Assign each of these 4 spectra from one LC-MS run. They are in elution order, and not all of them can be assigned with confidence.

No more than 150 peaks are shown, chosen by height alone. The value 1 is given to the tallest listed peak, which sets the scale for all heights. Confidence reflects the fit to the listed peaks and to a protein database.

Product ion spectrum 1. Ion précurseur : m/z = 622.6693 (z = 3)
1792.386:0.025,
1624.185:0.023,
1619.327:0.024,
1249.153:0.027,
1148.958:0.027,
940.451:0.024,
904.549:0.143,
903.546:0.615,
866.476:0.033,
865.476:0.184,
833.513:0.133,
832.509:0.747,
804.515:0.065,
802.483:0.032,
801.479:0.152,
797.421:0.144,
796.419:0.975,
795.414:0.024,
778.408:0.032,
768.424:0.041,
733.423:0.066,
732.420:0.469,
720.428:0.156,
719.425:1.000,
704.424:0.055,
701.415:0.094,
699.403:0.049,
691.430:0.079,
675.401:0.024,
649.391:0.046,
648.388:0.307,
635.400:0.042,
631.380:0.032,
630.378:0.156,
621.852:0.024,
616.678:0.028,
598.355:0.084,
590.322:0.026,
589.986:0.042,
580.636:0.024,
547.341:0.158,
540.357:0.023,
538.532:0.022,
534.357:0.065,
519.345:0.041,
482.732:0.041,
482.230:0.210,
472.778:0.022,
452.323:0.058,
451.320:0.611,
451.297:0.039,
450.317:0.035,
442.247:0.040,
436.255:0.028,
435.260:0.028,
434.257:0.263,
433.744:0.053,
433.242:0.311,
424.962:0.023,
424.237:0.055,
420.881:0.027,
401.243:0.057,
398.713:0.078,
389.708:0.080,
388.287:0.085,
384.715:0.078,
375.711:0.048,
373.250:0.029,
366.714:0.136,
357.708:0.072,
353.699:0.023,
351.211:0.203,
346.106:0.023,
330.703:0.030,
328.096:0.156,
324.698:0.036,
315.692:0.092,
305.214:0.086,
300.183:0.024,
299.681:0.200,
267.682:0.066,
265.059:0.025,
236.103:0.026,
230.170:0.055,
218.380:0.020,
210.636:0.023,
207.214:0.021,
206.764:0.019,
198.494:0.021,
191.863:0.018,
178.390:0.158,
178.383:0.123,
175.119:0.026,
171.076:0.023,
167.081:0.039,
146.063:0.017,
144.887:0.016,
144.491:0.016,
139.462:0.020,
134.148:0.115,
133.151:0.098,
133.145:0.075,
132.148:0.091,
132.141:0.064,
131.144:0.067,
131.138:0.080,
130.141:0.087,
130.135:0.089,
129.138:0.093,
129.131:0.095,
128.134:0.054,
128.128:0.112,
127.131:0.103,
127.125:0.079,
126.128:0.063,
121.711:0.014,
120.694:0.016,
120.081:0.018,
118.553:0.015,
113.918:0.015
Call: (+304.21)-EITALAPS(+79.97)TM(+15.99)K(+304.21) (95%)
Matched intensity: 63%
Residues the ladder does not order: P7-S8
Assignments:
126.13  tag reporter
127.13  tag reporter
127.13  tag reporter
128.13  tag reporter
128.13  tag reporter
129.13  tag reporter
129.14  tag reporter
130.14  tag reporter
130.14  tag reporter
131.14  tag reporter
131.14  tag reporter
132.14  tag reporter
132.15  tag reporter
133.15  tag reporter
133.15  tag reporter
134.15  tag reporter
265.06  internal PS(+79.97)
267.68  y2-CH4SO++
299.68  y2++
300.18  y2++ isotope
305.21  whole tag
384.72  y4-H3PO4++
433.24  y5-H3PO4++
433.74  y5-H3PO4++ isotope
434.26  b1
435.26  b1 isotope
451.32  y1
452.32  y1 isotope
482.23  y5++
482.73  y5++ isotope
519.35  a2
534.36  y2-CH4SO
547.34  b2
598.36  y2
630.38  b3-H2O
631.38  b3-H2O isotope
635.40  y3-CH4SO
648.39  b3
649.39  b3 isotope
691.43  a4
699.40  y3
701.42  b4-H2O
719.43  b4
720.43  b4 isotope
768.42  y4-H3PO4
804.52  a5
832.51  b5
833.51  b5 isotope
865.48  y5-H3PO4
866.48  y5-H3PO4 isotope
903.55  b6
904.55  b6 isotope

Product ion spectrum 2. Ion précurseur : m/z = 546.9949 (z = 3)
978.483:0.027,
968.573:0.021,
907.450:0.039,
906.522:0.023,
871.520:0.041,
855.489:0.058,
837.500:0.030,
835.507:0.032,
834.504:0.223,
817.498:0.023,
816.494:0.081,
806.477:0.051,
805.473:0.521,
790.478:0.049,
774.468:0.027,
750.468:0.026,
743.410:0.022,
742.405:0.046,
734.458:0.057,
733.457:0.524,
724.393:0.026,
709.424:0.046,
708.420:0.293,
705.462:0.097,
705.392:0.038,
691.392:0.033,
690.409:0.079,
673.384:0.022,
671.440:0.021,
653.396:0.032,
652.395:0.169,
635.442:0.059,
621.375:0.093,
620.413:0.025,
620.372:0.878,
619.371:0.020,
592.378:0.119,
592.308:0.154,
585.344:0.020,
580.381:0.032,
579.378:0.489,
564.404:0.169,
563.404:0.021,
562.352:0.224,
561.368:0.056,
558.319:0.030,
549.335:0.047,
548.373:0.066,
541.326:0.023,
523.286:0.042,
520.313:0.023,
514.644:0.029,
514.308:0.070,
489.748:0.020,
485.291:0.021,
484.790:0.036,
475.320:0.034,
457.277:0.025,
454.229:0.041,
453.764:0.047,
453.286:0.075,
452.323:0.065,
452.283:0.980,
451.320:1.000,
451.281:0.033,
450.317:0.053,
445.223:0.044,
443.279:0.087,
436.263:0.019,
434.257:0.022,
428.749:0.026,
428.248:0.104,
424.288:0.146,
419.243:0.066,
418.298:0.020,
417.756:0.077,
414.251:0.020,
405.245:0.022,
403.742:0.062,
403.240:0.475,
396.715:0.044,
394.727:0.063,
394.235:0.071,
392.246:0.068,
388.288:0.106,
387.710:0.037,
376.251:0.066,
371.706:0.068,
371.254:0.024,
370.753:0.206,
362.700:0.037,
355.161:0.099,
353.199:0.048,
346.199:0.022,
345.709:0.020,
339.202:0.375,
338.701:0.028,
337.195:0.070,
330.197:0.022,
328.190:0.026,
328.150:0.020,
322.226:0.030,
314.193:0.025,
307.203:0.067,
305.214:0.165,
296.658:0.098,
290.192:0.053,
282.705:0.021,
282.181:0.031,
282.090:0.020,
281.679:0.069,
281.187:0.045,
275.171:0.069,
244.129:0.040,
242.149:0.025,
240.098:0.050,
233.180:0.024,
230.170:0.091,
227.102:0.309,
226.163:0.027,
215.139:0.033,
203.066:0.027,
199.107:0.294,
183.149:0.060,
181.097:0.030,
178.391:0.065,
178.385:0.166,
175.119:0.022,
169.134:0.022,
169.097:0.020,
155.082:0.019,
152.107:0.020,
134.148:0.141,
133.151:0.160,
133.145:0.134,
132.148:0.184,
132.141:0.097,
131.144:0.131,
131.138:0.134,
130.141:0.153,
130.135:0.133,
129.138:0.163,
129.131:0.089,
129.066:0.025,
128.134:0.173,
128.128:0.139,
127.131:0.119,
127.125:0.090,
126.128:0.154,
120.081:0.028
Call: (+304.21)-FPALTPEQK(+304.21) (99%)
Matched intensity: 70%
Protein's organism: Mus musculus
Residues the ladder does not order: none
Assignments:
120.08  immonium F
126.13  tag reporter
127.13  tag reporter
127.13  tag reporter
128.13  tag reporter
128.13  tag reporter
129.13  tag reporter
129.14  tag reporter
130.14  tag reporter
130.14  tag reporter
131.14  tag reporter
131.14  tag reporter
132.14  tag reporter
132.15  tag reporter
133.15  tag reporter
133.15  tag reporter
134.15  tag reporter
169.10  internal PA
181.10  internal TP-H2O
199.11  internal TP
215.14  internal LT
226.16  y1++
227.10  internal PE
281.68  y2-NH3++
282.18  internal PAL
290.19  y2++
305.21  whole tag
328.15  internal TPE
345.71  y3-H2O++
346.20  y3-NH3++
355.16  internal PEQ
394.24  y4-H2O++
394.73  y4-NH3++
403.24  y4++
403.74  y4++ isotope
424.29  a1
451.32  y1
452.28  b1
452.32  y1 isotope
453.29  b1 isotope
453.76  y5++
549.34  b2
561.37  y2-H2O
562.35  y2-NH3
579.38  y2
580.38  y2 isotope
585.34  y8-H2O++
592.38  a3
620.37  b3
621.38  b3 isotope
690.41  y3-H2O
691.39  y3-NH3
705.46  a4
708.42  y3
709.42  y3 isotope
733.46  b4
734.46  b4 isotope
805.47  y4
806.48  y4 isotope
816.49  b5-H2O
817.50  b5-H2O isotope
834.50  b5
835.51  b5 isotope
906.52  y5

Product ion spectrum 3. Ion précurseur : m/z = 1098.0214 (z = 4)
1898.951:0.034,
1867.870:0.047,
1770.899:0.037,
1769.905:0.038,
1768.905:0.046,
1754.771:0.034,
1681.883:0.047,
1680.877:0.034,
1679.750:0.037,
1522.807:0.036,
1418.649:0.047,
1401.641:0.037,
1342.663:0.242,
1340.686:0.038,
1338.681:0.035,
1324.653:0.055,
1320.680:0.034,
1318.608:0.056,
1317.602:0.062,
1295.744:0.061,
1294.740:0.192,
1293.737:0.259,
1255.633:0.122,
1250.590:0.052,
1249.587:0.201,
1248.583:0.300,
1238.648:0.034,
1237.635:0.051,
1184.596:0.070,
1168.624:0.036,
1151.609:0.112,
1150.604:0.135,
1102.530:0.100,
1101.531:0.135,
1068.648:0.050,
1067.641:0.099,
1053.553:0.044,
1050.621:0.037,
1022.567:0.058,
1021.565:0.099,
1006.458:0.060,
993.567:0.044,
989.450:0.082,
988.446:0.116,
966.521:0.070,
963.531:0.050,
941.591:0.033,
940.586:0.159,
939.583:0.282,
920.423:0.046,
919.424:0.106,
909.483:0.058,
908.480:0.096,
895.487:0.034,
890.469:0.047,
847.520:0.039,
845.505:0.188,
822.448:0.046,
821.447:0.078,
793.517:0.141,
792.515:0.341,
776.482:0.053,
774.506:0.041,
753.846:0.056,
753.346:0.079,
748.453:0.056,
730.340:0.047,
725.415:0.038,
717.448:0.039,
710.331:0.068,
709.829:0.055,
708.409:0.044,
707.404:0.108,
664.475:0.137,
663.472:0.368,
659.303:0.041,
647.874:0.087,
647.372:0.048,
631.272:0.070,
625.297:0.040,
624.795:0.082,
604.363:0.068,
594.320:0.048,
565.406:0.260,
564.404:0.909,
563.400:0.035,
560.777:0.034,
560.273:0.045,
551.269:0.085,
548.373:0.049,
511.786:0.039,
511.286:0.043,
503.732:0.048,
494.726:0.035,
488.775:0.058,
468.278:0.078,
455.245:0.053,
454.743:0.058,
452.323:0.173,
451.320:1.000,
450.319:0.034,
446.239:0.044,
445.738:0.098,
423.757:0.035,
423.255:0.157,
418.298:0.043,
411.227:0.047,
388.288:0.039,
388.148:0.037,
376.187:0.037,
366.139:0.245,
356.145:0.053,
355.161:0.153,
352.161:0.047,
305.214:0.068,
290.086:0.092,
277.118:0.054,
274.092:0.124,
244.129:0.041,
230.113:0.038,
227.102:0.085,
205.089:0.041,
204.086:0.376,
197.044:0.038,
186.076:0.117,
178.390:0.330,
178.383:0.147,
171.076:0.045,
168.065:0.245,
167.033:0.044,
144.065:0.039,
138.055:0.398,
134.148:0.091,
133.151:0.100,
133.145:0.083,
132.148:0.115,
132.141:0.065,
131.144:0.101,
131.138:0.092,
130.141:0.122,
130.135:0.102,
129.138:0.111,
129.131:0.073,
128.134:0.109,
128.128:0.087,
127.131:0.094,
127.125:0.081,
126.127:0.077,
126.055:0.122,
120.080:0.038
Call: (+304.21)-YGS(+79.97)LNSLESTSSSGIGSYSTQMSGTDNPEQFEVLK(+304.21) (99%)
Matched intensity: 63%
Protein's organism: Mus musculus
Residues the ladder does not order: G2-N5, L7-E8, S9-G14, G16-Q21, M22-S23, G24-T25, D26-N27, P28-E29
Assignments:
120.08  immonium F
126.13  tag reporter
127.13  tag reporter
127.13  tag reporter
128.13  tag reporter
128.13  tag reporter
129.13  tag reporter
129.14  tag reporter
130.14  tag reporter
130.14  tag reporter
131.14  tag reporter
131.14  tag reporter
132.14  tag reporter
132.15  tag reporter
133.15  tag reporter
133.15  tag reporter
134.15  tag reporter
227.10  internal PE
230.11  internal TQ
277.12  internal FE
305.21  whole tag
355.16  internal PEQ
376.19  internal FEV
388.15  internal GTDN
451.32  y1
452.32  y1 isotope
468.28  b1
564.40  y2
565.41  y2 isotope
594.32  b3-H3PO4
631.27  internal PEQFE
647.37  y8++
663.47  y3
664.48  y3 isotope
707.40  b4-H3PO4
708.41  b4-H3PO4 isotope
730.34  internal PEQFEV
774.51  y4-H2O
792.52  y4
793.52  y4 isotope
821.45  b5-H3PO4
822.45  b5-H3PO4 isotope
908.48  b6-H3PO4
909.48  b6-H3PO4 isotope
919.42  b5
920.42  b5 isotope
939.58  y5
940.59  y5 isotope
941.59  y5 2nd isotope
988.45  b6-H2O
989.45  b6-H2O isotope
1006.46  b6
1021.57  b7-H3PO4
1022.57  b7-H3PO4 isotope
1050.62  y6-NH3
1067.64  y6
1068.65  y6 isotope
1101.53  b7-H2O
1102.53  b7-H2O isotope
1150.60  b8-H3PO4
1151.61  b8-H3PO4 isotope
1237.64  b9-H3PO4
1238.65  b9-H3PO4 isotope
1248.58  b8
1249.59  b8 isotope
1250.59  b8 2nd isotope
1293.74  y8
1294.74  y8 isotope
1295.74  y8 2nd isotope
1317.60  b9-H2O
1318.61  b9-H2O isotope
1338.68  b10-H3PO4
1418.65  b10-H2O
1522.81  y10
1679.75  b13-H2O
1680.88  y12
1681.88  y12 isotope
1754.77  b14
1867.87  b15
1898.95  y14

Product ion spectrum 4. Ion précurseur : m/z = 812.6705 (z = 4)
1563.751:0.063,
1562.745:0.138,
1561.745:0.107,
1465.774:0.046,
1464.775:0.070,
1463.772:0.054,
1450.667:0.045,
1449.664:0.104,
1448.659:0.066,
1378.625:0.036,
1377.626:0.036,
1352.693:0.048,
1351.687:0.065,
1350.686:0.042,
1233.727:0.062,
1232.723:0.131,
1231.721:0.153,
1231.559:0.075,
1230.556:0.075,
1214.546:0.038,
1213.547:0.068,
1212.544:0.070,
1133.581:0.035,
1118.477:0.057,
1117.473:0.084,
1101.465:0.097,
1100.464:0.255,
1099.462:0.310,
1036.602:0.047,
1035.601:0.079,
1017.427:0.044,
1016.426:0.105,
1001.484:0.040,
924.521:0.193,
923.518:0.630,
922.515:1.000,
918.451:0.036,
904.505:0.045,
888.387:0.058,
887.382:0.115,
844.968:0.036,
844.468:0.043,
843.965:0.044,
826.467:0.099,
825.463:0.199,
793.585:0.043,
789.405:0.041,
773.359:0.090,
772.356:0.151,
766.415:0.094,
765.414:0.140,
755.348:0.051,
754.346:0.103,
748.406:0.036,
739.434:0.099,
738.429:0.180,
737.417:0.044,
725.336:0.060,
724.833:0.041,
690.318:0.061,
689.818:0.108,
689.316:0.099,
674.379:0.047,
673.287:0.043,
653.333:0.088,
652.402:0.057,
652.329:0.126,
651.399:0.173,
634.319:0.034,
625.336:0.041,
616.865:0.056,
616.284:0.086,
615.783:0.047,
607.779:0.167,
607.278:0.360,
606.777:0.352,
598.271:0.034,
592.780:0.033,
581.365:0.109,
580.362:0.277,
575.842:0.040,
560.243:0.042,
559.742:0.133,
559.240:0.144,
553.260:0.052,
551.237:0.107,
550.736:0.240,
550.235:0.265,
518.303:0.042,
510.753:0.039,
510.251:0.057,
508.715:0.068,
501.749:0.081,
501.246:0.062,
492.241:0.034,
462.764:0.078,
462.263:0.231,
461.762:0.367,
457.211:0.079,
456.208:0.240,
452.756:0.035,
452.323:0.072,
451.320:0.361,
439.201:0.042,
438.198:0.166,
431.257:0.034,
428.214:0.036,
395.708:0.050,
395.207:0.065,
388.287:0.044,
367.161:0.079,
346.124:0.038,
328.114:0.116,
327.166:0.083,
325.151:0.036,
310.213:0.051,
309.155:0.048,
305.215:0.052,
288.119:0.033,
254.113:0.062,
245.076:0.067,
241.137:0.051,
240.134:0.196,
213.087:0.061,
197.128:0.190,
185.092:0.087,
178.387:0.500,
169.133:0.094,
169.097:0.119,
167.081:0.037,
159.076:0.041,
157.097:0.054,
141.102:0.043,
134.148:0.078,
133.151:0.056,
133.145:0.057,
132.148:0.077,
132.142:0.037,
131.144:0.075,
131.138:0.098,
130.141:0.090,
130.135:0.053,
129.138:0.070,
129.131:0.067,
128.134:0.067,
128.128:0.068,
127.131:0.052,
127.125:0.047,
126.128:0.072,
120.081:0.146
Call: (+304.21)-GS(+79.97)GSVDETLFALPAASEPVIPSSAEK(+304.21) (75%); alternatively (+304.21)-GSGS(+79.97)VDETLFALPAASEPVIPSSAEK(+304.21) (25%)
Protein's organism: Mus musculus
Assignments, assuming the first:
120.08  immonium F
126.13  tag reporter
127.13  tag reporter
127.13  tag reporter
128.13  tag reporter
128.13  tag reporter
129.13  tag reporter
129.14  tag reporter
130.14  tag reporter
130.14  tag reporter
131.14  tag reporter
131.14  tag reporter
132.14  tag reporter
132.15  tag reporter
133.15  tag reporter
133.15  tag reporter
134.15  tag reporter
141.10  internal PA-CO
157.10  internal PS-CO
159.08  internal AS
167.08  internal PS-H2O
169.10  internal PA
169.13  internal PV-CO
185.09  internal PS
197.13  internal PV
240.13  internal PAA
241.14  internal PAA isotope
245.08  internal DE
288.12  internal ASE
305.22  whole tag
310.21  internal PVI
327.17  internal PAAS
328.11  internal DET-H2O
346.12  internal DET
431.26  b2-H3PO4
451.32  y1
452.32  y1 isotope
452.76  y6-H2O++
456.21  internal PAASE
457.21  internal PAASE isotope
461.76  y6++
462.26  y6++ isotope
462.76  y6++ 2nd isotope
518.30  y7++
553.26  internal PAASEP
580.36  y2
581.37  y2 isotope
651.40  y3
652.40  y3 isotope
673.29  b4
674.38  b5-H3PO4
738.43  y4
739.43  y4 isotope
754.35  b5-H2O
755.35  b5-H2O isotope
772.36  b5
773.36  b5 isotope
789.41  b6-H3PO4
825.46  y5
826.47  y5 isotope
843.97  y14++
844.47  y14++ isotope
844.97  y14++ 2nd isotope
887.38  b6
888.39  b6 isotope
904.51  y6-H2O
918.45  b7-H3PO4
922.52  y6
923.52  y6 isotope
924.52  y6 2nd isotope
1016.43  b7
1017.43  b7 isotope
1035.60  y7
1036.60  y7 isotope
1099.46  b8-H2O
1100.46  b8-H2O isotope
1101.47  b8-H2O 2nd isotope
1117.47  b8
1118.48  b8 isotope
1212.54  b9-H2O
1213.55  b9-H2O isotope
1214.55  b9-H2O 2nd isotope
1230.56  b9
1231.56  b9 isotope
1231.72  y9
1232.72  y9 isotope
1233.73  y9 2nd isotope
1350.69  b11-H3PO4
1351.69  b11-H3PO4 isotope
1352.69  b11-H3PO4 2nd isotope
1377.63  b10
1378.63  b10 isotope
1448.66  b11
1449.66  b11 isotope
1450.67  b11 2nd isotope
1463.77  b12-H3PO4
1464.78  b12-H3PO4 isotope
1465.77  b12-H3PO4 2nd isotope
1561.75  b12
1562.75  b12 isotope
1563.75  b12 2nd isotope

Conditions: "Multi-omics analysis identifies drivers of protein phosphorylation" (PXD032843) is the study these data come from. Source organism: Mus musculus. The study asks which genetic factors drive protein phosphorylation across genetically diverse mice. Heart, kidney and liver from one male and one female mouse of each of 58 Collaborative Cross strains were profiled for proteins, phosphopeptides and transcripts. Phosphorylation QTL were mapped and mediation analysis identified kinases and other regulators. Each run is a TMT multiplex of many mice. The sample: strain: Collaborative Cross strains (mixed in multiplex); material: kidney; treatment: fasted 6 hours; extract: Fe-NTA phosphopeptide enrichment; multiplexed samples: male and female mice of 58 Collaborative Cross strains plus pooled reference. Peptides were produced with trypsin as the protease. Acquired with HCD fragmentation.